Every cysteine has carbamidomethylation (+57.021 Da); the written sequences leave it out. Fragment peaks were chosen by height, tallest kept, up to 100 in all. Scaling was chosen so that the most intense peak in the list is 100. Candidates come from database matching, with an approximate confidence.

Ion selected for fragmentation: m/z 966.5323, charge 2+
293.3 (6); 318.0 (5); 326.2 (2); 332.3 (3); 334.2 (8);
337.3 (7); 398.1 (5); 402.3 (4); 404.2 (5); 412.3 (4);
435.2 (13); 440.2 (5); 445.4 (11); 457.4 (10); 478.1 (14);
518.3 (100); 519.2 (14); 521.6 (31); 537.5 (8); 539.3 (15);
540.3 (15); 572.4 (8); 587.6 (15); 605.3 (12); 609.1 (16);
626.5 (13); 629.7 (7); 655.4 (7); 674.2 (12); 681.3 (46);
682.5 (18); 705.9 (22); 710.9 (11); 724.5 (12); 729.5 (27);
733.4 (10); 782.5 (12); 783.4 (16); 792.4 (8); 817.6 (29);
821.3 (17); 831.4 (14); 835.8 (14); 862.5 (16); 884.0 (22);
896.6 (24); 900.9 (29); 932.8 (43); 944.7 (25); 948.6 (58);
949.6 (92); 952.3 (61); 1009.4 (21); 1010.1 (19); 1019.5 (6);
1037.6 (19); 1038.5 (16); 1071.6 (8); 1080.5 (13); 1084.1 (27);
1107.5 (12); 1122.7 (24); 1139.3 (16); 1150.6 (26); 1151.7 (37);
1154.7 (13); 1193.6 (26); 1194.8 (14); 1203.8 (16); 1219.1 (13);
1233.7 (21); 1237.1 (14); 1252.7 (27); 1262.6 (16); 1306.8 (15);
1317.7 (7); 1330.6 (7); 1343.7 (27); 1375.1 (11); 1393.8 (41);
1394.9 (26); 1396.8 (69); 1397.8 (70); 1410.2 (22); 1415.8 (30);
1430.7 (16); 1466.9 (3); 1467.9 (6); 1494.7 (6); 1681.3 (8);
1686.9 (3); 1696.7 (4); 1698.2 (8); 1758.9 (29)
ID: (+26.02)-EAVNVSLANLLTYPFVR, 90%
Modifications: an acetaldehyde adduct on the N-terminus; Explained intensity: 30%; Backbone bonds with an ion: 10 of 16; Measured neutral mass: 1931.050 Da
Fragment annotation:
326.2	b3
404.2	y3-NH3
412.3	a4
440.2	b4
518.3	y4
519.2	y4 M+1
539.3	b5
681.3	y5
682.5	y5 M+1
782.5	y6
792.4	b8-H2O
1019.5	b10-H2O
1037.6	b10
1038.5	b10 M+1
1122.7	y9
1150.6	b11
1193.6	y10
1194.8	y10 M+1
1233.7	b12-H2O
1306.8	y11
1393.8	y12
1394.9	y12 M+1
1396.8	b13-H2O
1494.7	b14-NH3

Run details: In terms of species, the sample is from Arabidopsis thaliana. The digestion used trypsin. The peptides were measured on LTQ Orbitrap Velos. The fragment scans are low resolution (about ±0.5 m/z).